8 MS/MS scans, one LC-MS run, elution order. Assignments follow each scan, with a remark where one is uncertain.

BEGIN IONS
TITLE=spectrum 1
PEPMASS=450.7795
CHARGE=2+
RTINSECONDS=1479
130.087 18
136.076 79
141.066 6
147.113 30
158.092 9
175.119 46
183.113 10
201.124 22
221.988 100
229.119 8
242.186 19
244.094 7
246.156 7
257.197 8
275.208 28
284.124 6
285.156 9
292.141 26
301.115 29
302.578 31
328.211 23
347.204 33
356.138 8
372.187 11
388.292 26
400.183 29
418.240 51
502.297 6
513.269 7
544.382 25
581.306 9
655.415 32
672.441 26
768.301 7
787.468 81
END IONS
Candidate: GADGVLIKK
Chance of being right: 80%
Next best: QGDLVLKK (prob. 10%)
Neutral mass: 899.544 Da
Ions assigned for the leading candidate:
| m/z | ion |
|---|---|
| 147.113 | y1 |
| 275.208 | y2 |
| 388.292 | y3 |
| 244.094 | b3 |
| 301.115 | b4 |
| 400.183 | b5 |
| 513.269 | b6 |
| 130.087 | y1-NH3 |
| 257.197 | y2-H2O |
| 372.187 | a5 |
Likely interfering peptide: M(+15.99)AHPEGEYATAR (3+, m/z 450.20): y1 175.119, y2 246.156, y3 347.204, b3 356.138, y4 418.240, y5 581.306, b7 768.301

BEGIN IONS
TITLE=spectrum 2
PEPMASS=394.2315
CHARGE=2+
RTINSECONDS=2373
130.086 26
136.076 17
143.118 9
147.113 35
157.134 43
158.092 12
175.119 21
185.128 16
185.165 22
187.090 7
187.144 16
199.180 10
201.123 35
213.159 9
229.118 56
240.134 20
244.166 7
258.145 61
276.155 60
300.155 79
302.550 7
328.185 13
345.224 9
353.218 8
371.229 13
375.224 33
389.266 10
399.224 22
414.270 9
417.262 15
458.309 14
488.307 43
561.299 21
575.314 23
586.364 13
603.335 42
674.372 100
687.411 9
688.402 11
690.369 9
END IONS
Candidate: IADLVEK
Chance of being right: 90%
Neutral mass: 786.448 Da
Ions assigned:
| m/z | ion |
|---|---|
| 147.113 | y1 |
| 276.155 | y2 |
| 375.224 | y3 |
| 488.307 | y4 |
| 603.335 | y5 |
| 674.372 | y6 |
| 185.128 | b2 |
| 300.155 | b3 |
| 130.086 | y1-NH3 |
| 258.145 | y2-H2O |
| 157.134 | a2 |
| 185.165 | internal-LV-CO |
| 201.123 | internal-DL-CO |
| 213.159 | internal-LV |
| 229.118 | internal-DL |
| 328.185 | internal-DLV |
| 399.224 | internal-ADLV |

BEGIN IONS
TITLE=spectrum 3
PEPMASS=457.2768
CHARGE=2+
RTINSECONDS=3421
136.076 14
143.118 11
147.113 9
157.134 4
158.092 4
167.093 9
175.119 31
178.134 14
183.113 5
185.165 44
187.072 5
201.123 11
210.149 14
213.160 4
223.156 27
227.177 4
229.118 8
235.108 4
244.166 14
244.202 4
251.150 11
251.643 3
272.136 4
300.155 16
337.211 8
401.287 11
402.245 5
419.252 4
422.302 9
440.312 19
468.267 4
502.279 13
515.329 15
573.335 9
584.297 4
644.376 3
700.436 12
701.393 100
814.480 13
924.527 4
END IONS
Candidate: VIGELLNR
Chance of being right: 98%
Organism: Cajanus cajan; Neutral mass: 912.539 Da
Ions assigned:
| m/z | ion |
|---|---|
| 175.119 | y1 |
| 402.245 | y3 |
| 515.329 | y4 |
| 644.376 | y5 |
| 701.393 | y6 |
| 814.480 | y7 |
| 213.160 | b2 |
| 158.092 | y1-NH3 |
| 272.136 | y2-NH3 |
| 185.165 | a2 |
| 187.072 | internal-GE |
| 227.177 | internal-LL |
| 300.155 | internal-IGE |

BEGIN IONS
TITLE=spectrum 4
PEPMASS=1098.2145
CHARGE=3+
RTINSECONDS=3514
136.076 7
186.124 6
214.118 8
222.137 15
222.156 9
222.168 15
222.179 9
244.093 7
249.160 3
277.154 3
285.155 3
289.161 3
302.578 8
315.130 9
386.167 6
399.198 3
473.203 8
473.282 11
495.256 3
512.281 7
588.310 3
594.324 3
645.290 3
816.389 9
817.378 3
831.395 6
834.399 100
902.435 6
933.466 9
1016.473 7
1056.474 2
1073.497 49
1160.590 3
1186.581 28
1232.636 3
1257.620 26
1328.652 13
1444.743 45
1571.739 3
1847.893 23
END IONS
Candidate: no peptide assigned
Neutral mass: 3291.622 Da

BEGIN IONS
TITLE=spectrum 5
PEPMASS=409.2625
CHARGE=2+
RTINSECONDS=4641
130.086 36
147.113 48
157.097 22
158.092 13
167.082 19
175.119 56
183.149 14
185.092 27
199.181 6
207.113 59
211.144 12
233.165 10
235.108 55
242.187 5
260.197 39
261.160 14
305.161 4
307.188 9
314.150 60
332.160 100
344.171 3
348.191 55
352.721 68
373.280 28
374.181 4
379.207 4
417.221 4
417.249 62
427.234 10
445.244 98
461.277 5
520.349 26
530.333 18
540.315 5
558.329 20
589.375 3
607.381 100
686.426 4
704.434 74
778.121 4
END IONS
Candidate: LPSFLIK
Chance of being right: 98%
Organism: Cajanus cajan; Neutral mass: 816.510 Da
Ions assigned:
| m/z | ion |
|---|---|
| 147.113 | y1 |
| 260.197 | y2 |
| 373.280 | y3 |
| 520.349 | y4 |
| 607.381 | y5 |
| 704.434 | y6 |
| 352.721 | y6(2+) |
| 211.144 | b2 |
| 445.244 | b4 |
| 558.329 | b5 |
| 130.086 | y1-NH3 |
| 242.187 | y2-H2O |
| 589.375 | y5-H2O |
| 686.426 | y6-H2O |
| 427.234 | b4-H2O |
| 540.315 | b5-H2O |
| 183.149 | a2 |
| 417.249 | a4 |
| 530.333 | a5 |
| 157.097 | internal-PS-CO |
| 167.082 | internal-PS-H2O |
| 185.092 | internal-PS |
| 207.113 | internal-SF-CO |
| 233.165 | internal-FL-CO |
| 235.108 | internal-SF |
| 261.160 | internal-FL |
| 314.150 | internal-PSF-H2O |
| 332.160 | internal-PSF |
| 348.191 | internal-SFL |
| 461.277 | internal-SFLI |

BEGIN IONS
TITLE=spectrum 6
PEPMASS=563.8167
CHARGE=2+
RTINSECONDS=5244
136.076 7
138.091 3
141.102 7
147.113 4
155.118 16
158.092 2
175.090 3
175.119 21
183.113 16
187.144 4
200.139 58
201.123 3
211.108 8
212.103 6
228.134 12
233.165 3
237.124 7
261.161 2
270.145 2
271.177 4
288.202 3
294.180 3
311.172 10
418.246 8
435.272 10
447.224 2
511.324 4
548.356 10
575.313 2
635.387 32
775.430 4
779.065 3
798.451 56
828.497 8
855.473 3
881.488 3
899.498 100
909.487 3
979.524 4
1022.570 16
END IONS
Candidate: KAETFQKFK
Chance of being right: 35%
Neutral mass: 1125.619 Da
Ions assigned:
| m/z | ion |
|---|---|
| 147.113 | y1 |
| 294.180 | y2 |
| 798.451 | y6 |
| 200.139 | b2 |
| 909.487 | y7-H2O |
| 183.113 | b2-NH3 |
| 311.172 | b3-H2O |

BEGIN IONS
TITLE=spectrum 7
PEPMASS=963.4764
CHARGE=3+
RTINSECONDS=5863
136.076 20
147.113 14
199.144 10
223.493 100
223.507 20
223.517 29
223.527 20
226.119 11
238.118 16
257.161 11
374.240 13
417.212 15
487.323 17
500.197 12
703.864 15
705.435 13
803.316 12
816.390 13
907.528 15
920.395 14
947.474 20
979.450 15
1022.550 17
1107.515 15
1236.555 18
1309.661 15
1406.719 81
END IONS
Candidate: unassigned
Neutral mass: 2887.407 Da

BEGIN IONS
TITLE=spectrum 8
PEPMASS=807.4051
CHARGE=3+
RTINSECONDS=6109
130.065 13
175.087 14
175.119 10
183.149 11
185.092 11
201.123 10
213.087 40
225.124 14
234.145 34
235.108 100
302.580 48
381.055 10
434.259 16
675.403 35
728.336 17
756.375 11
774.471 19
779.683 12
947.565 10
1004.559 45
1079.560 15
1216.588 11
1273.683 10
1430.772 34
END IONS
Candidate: DFPDLC(+57.02)NKPETVTEVLQSISK
Chance of being right: 90%
Organism: Cajanus cajan; Neutral mass: 2419.193 Da
Ions assigned:
| m/z | ion |
|---|---|
| 234.145 | y2 |
| 434.259 | y4 |
| 675.403 | y6 |
| 774.471 | y7 |
| 1004.559 | y9 |
| 1430.772 | y13 |
| 1079.560 | y19(2+) |
| 235.108 | a2 |
| 185.092 | internal-PD-CO |
| 201.123 | internal-TV |
| 213.087 | internal-PD |
| 728.336 | internal-PDLC(+57.02)NK |

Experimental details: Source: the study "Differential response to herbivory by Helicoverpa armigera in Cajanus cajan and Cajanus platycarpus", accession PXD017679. The origin of the sample is Cajanus cajan. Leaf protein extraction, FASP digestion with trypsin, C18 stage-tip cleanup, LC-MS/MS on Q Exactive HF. Sample conditions: material: leaf. Proteins were subjected to digestion with trypsin. Acquisition was done on Q Exactive HF.